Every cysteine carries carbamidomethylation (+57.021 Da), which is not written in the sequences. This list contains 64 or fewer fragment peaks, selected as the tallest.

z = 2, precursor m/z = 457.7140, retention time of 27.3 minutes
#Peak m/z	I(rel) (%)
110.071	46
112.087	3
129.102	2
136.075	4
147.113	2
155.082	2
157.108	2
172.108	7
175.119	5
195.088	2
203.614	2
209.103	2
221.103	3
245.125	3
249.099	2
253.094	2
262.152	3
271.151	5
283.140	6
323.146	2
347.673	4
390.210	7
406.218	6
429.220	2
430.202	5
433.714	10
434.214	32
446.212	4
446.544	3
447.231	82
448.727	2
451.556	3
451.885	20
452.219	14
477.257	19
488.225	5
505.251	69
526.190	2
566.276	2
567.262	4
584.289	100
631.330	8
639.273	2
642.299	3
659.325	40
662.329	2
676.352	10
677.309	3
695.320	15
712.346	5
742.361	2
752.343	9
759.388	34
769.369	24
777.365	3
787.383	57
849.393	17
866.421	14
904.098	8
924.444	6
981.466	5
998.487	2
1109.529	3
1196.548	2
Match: HDDGTLEK
Confidence: probable, 90%
Modifications: none; Molecular formula: C37H59N11O16; Calculated mass: 913.4141 Da; Share of listed intensity explained: 8%; Cleavages seen: 5 of 7; Neutral mass: 913.413 Da
Ion assignments:
147.113,y1
662.329,y6
777.365,y7
253.094,b2
526.190,b5
639.273,b6
129.102,y1-H2O
110.071,Imm-H
Probable co-eluting peptide: RNYAPGQHGQSR (3+), giving y1 175.119, y2 262.152, b2 271.151, y3 390.210, b3 434.214, y4 447.231, b4 505.251, y5 584.289, b6 659.325, y6 712.346, y7 769.369, b7 787.383, y8 866.421, b8 924.444, b9 981.466, b10 1109.529, b11 1196.548

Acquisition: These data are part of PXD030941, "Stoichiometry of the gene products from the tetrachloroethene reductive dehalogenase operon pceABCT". Digestion: trypsin. Analysis was carried out on Orbitrap Exploris 480.